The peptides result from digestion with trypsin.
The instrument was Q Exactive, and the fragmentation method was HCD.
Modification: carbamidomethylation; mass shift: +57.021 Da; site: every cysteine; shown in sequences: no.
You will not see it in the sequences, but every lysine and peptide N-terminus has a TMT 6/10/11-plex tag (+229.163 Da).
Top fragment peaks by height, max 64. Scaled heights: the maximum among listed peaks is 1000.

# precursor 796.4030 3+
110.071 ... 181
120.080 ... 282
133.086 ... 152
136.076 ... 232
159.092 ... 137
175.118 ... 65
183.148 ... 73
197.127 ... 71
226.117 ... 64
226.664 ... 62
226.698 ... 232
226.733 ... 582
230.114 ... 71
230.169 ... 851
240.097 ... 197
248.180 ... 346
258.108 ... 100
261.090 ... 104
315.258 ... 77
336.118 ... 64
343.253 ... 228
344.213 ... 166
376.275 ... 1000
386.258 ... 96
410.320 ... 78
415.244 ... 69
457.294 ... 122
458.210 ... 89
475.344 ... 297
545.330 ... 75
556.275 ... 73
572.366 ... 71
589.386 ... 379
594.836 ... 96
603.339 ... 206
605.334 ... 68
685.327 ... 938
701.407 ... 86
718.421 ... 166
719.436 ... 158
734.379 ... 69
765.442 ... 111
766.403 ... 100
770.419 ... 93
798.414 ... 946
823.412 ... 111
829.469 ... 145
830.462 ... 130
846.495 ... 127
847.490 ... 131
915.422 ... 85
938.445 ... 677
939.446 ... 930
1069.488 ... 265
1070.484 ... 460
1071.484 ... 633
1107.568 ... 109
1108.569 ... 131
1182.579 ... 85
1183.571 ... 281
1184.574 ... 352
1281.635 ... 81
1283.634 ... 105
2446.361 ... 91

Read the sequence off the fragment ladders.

The uncharged mass of the precursor at m/z 796.4030 (3+) is 2386.187 Da.

y series, C-terminal residue first, counted from water plus a proton (19.018):
y1 376.275: +357.257 = K(+229.16)
y2 475.344: +99.069 = V
y3 589.386: +114.042 = N
y4 718.421: +129.035 = E
y5 846.495: +128.074 = Q
The whole peptide (MH+) lies 1540.70 above the last y ion, matching a stretch of undetermined residues

From the N-terminus, the b series, with one proton (1.007) as its origin:
b1 343.253: +342.246 = L/I with the terminal +229.16
b3 603.339: +260.086 = tentatively E + M, order unknown
b4 766.403: +163.064 = Y
b5 823.412: +57.009 = G
b6 938.445: +115.033 = a mass that would fit D
b7 1069.488: +131.043 = M
b8 1182.579: +113.091 = L/I
b9 1281.635: +99.056 = V

Between the cleavages of b 1281.635 and y 846.495, by the precursor mass: 260.07 = tentatively E + M, order unknown

The steps fix L[gap 260.086]YG[gap 115.033]MLV[gap 260.07]QENVK, where a mass stands for residues that they leave open. Leu and Ile weigh the same, so both are written L.

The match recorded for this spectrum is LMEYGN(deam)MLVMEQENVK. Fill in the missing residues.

Gap 260.086 -> ME (260.083)
Gap 115.033 -> N(deam) (115.027)
Gap 260.07 -> ME (260.083)
Total: 2386.199 Da calculated, 2386.187 Da from the precursor.

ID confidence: near certain, 99%
Assigned peaks: 136.076: Y immonium, 230.169: cleaved tag, 315.258: a1, 336.118: int. YGN(deam), 343.253: b1, 376.275: y1, 415.244: y5-NH3^2, 475.344: y2, 572.366: y3-NH3, 589.386: y3, 603.339: b3, 701.407: y4-NH3, 718.421: y4, 766.403: b4, 823.412: b5, 829.469: y5-NH3, 830.462: y5-NH3 M+1, 846.495: y5, 847.490: y5 M+1, 938.445: b6, 1069.488: b7, 1182.579: b8, 1281.635: b9